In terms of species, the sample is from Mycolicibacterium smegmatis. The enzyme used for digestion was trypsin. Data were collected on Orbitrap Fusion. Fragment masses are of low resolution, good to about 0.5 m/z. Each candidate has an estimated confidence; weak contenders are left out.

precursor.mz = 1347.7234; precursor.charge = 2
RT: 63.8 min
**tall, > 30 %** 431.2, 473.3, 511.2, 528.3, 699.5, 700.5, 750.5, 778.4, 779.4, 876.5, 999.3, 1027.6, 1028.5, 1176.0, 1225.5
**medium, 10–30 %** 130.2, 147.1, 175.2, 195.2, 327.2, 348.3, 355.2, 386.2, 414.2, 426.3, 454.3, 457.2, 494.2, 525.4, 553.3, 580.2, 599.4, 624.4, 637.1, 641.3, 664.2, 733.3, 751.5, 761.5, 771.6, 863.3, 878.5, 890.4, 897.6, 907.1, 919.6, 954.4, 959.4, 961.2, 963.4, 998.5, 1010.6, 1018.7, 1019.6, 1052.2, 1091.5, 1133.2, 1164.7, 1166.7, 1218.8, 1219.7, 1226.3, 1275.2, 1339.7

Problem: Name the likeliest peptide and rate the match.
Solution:
1. AMNNPIHPTGGITILHGSLAPEGAVVK, probability 0.99

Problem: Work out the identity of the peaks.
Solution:
mz,ion
147.1,y1
473.3,y5
699.5,y7
1027.6,y11
1164.7,y12
431.2,b4
528.3,b5
641.3,b6
778.4,b7
327.2,y3-H2O
1010.6,y11-NH3
414.2,b4-NH3
511.2,b5-NH3
624.4,b6-NH3
761.5,b7-NH3
175.2,a2
750.5,a7
959.4,b9-NH3 or y20 2+
700.5,y7 isotope
779.4,b7 isotope